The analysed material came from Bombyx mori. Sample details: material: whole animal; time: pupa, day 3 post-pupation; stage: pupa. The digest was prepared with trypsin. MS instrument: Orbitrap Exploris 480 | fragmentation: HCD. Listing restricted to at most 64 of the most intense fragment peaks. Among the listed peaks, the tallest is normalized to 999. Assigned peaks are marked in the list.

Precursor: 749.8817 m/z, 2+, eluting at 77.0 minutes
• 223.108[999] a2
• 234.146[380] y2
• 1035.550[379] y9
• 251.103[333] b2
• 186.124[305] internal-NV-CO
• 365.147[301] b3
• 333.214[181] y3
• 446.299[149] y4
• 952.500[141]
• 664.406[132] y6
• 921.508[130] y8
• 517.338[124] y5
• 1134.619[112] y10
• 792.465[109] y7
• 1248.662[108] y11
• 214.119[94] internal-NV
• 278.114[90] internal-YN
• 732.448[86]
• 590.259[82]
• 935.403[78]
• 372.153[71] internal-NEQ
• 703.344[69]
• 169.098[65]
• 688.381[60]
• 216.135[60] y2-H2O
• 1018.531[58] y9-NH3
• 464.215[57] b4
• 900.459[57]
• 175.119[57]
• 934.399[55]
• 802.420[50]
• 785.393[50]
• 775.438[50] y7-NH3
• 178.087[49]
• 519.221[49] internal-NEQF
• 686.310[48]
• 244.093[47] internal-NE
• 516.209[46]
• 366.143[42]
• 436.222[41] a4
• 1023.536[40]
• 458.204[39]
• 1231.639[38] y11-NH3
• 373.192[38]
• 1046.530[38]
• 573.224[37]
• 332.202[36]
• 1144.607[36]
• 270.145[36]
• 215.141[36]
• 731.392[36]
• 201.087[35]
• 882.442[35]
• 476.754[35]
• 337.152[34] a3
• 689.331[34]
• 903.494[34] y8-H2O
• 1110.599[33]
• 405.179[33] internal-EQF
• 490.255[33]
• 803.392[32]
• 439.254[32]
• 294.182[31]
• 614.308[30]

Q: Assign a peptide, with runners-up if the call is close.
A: SYNVNEQFALVSK, 99%